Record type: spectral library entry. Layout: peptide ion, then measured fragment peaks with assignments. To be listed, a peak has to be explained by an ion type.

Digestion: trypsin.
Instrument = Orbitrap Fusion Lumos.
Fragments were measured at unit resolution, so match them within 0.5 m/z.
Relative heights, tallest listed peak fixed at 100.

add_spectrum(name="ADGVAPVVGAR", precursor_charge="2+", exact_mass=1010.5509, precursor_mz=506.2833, msms=[(157.10, 6, "y1-H2O"), (159.07, 4, "a2"), (169.14, 5, "b2-H2O"), (175.11, 4, "y1"), (187.08, 15, "b2"), (226.12, 6, "b3-H2O"), (228.14, 4, "y2-H2O"), (244.10, 33, "b3"), (299.70, 19, "y6(2+)"), (303.19, 7, "y3"), (315.15, 17, "a4"), (325.16, 6, "b4-H2O"), (501.34, 8, "y5"), (581.37, 4, "y6-NH3"), (598.33, 100, "y6"), (599.40, 38, "y6 isotope"), (652.34, 3, "y7-NH3"), (669.36, 82, "y7"), (768.52, 5, "y8")])
Estimated confidence: 99%

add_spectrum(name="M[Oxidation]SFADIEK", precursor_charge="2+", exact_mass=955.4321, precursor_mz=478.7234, msms=[(129.10, 29, "y1-H2O"), (147.12, 50, "y1"), (207.09, 32, "a2"), (217.10, 22, "b2-H2O"), (235.08, 35, "b2"), (276.16, 52, "y2"), (288.14, 11, "y5(2+)"), (389.25, 41, "y3"), (504.29, 50, "y4"), (505.29, 12, "y4 isotope"), (575.27, 100, "y5"), (576.28, 29, "y5 isotope"), (722.41, 56, "y6"), (723.33, 21, "y6 isotope"), (809.45, 34, "y7")])
Estimated confidence: 99%

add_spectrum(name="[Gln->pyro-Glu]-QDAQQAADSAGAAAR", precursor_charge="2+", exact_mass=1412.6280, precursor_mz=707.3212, msms=[(175.12, 26, "y1"), (270.10, 9, "a3"), (298.11, 29, "b3"), (317.20, 16, "y3"), (408.17, 17, "b4-H2O"), (426.18, 47, "b4"), (427.18, 10, "b4 isotope"), (445.23, 23, "y5"), (554.24, 43, "b5"), (603.35, 67, "y7"), (604.34, 10, "y7 isotope"), (608.25, 10, "b6-NH3"), (625.22, 30, "b6"), (718.39, 64, "y8"), (719.31, 17, "y8 isotope"), (789.43, 96, "y9"), (790.34, 27, "y9 isotope"), (860.47, 100, "y10"), (861.37, 23, "y10 isotope"), (971.51, 15, "y11-NH3"), (972.41, 10, "y11-NH3 isotope"), (988.53, 30, "y11"), (989.42, 14, "y11 isotope")])
Estimated confidence: 99%

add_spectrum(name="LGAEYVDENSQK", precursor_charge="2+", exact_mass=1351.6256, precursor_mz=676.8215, msms=[(129.10, 16, "y1-H2O"), (136.08, 19, "imm(Y)"), (147.12, 19, "y1"), (171.12, 97, "b2"), (242.16, 38, "b3"), (258.10, 20, "y2-NH3"), (343.18, 18, "a4"), (362.19, 25, "y3"), (371.20, 19, "b4"), (476.26, 31, "y4"), (605.26, 29, "y5"), (720.35, 100, "y6"), (721.29, 20, "y6 isotope"), (819.43, 88, "y7"), (820.35, 25, "y7 isotope"), (982.51, 91, "y8"), (983.39, 48, "y8 isotope")])
Estimated confidence: 99%